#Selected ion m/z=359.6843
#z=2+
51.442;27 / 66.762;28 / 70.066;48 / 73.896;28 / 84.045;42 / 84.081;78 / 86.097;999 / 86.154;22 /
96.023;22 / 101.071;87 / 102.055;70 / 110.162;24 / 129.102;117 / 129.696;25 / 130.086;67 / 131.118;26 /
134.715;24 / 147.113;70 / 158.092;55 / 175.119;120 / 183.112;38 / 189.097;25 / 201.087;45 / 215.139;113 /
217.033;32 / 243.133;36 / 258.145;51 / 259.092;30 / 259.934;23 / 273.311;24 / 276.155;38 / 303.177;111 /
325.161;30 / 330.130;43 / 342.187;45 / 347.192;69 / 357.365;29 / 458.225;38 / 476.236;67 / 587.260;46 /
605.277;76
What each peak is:
84.05  immonium E-H2O
86.10  immonium L/I
102.06  immonium E
201.09  int. EA
215.14  a2
243.13  b2
258.15  y3-H2O
259.09  int. EE
276.16  y3
330.13  int. EEA
347.19  y4
458.23  y5-H2O
476.24  y5
587.26  y6-H2O
605.28  y6
Assignment: IEEAVSA
Conf.: fairly high
Share of listed intensity explained: 59%
Cleavages seen: 4 of 6
Measured neutral mass: 717.354 Da
Termini: one end was not made by the enzyme
Order not shown by the fragments: V5-A7

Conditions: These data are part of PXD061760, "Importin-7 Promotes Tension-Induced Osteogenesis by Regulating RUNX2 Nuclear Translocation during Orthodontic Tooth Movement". Sample from Rattus norvegicus. Sample details: material: bone marrow mesenchymal stem cells (lysate); pull-down: IgG control; extract: immunoprecipitate. The protease here was trypsin. Spectra were acquired on Q Exactive. The software merged each recognised isotope cluster into one peak at charge 1.